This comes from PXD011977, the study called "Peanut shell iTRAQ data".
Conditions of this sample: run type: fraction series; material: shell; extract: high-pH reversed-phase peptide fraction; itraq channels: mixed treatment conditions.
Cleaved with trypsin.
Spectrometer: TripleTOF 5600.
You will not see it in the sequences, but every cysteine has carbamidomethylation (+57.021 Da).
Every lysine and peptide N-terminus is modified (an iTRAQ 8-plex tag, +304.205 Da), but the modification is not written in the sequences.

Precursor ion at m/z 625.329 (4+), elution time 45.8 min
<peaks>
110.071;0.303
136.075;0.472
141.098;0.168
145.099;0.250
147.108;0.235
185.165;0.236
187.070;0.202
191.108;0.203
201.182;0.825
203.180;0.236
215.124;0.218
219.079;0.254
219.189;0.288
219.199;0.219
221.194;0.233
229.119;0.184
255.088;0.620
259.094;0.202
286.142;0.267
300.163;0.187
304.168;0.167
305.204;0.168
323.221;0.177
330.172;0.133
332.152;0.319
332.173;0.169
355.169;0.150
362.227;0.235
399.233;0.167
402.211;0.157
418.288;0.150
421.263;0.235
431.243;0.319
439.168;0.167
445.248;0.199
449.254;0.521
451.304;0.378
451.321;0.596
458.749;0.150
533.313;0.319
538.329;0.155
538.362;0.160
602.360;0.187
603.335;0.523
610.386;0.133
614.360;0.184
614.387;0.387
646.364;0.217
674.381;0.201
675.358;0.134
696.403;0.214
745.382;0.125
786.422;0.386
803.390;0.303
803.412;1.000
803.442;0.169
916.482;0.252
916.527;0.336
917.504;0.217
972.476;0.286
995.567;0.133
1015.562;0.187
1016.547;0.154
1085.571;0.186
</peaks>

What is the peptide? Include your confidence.
GSPGAELVEGLVIGEGDYK
Assignment confidence: 99%

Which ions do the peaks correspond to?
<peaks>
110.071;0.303 unknown
136.075;0.472 Y immonium
141.098;0.168 unknown
145.099;0.250 unknown
147.108;0.235 unknown
185.165;0.236 unknown
187.070;0.202 unknown
191.108;0.203 unknown
201.182;0.825 unknown
203.180;0.236 unknown
215.124;0.218 unknown
219.079;0.254 unknown
219.189;0.288 unknown
219.199;0.219 unknown
221.194;0.233 unknown
229.119;0.184 unknown
255.088;0.620 unknown
259.094;0.202 unknown
286.142;0.267 unknown
300.163;0.187 unknown
304.168;0.167 unknown
305.204;0.168 whole tag
323.221;0.177 unknown
330.172;0.133 unknown
332.152;0.319 unknown
332.173;0.169 unknown
355.169;0.150 unknown
362.227;0.235 b1
399.233;0.167 unknown
402.211;0.157 unknown
418.288;0.150 unknown
421.263;0.235 a2
431.243;0.319 b2-H2O
439.168;0.167 unknown
445.248;0.199 unknown
449.254;0.521 b2
451.304;0.378 unknown
451.321;0.596 y1
458.749;0.150 unknown
533.313;0.319 unknown
538.329;0.155 unknown
538.362;0.160 unknown
602.360;0.187 unknown
603.335;0.523 b4
610.386;0.133 unknown
614.360;0.184 unknown
614.387;0.387 y2
646.364;0.217 unknown
674.381;0.201 b5
675.358;0.134 unknown
696.403;0.214 unknown
745.382;0.125 unknown
786.422;0.386 y4
803.390;0.303 unknown
803.412;1.000 b6
803.442;0.169 unknown
916.482;0.252 b7
916.527;0.336 unknown
917.504;0.217 unknown
972.476;0.286 y6
995.567;0.133 unknown
1015.562;0.187 b8
1016.547;0.154 y17-H2O^2+
1085.571;0.186 y7
</peaks>

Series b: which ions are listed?
b1, b2, b4, b5, b6, b7 and b8.

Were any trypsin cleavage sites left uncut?
No site was missed.

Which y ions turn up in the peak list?
y1, y2, y4, y6 and y7.

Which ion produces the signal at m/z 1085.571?
Peak m/z 1085.571 -> y7: the last 7 residues (IGEGDYK), charge 1+.